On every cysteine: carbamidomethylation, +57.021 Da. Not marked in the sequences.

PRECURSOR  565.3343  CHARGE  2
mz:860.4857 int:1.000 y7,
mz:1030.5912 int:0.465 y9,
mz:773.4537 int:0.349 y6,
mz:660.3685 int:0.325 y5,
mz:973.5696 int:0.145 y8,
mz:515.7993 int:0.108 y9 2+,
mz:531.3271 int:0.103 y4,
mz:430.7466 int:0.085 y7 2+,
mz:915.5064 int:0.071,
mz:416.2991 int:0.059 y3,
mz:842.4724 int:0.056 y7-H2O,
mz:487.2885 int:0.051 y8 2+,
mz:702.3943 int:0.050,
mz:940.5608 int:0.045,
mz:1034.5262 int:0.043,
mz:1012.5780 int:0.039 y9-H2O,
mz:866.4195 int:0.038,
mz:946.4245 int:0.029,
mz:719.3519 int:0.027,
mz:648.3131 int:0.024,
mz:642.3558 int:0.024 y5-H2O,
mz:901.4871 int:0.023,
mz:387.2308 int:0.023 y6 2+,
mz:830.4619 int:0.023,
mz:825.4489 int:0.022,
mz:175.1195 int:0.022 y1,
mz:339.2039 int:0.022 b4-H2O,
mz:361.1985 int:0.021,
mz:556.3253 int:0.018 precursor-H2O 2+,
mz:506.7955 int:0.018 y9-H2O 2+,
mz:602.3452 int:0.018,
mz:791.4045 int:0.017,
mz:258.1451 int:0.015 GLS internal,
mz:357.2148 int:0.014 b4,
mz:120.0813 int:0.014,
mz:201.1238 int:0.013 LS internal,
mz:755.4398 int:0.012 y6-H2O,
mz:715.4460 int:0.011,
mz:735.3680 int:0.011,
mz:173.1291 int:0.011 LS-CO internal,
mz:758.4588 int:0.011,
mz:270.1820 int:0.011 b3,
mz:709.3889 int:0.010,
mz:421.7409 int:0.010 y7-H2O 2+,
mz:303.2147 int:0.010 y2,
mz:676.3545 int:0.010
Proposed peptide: VGLSLEDIKR
Reliability: 0.99
PTMs: none | Formula: C49H88N14O16 | Mass error: +3.3 ppm | Share of listed intensity explained: 85% | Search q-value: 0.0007 | Protein match: 60S ribosomal protein L24, putative (BN1205_104030, A0A0F7UZ06) | Protein positions: 91-100 | Taxon: Toxoplasma gondii | Specificity: one end was not made by the enzyme

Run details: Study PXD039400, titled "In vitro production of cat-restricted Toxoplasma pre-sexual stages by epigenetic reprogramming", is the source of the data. Species in the dataset: Homo sapiens and Toxoplasma gondii RH. The digest was prepared with trypsin. The data come from Q Exactive HF.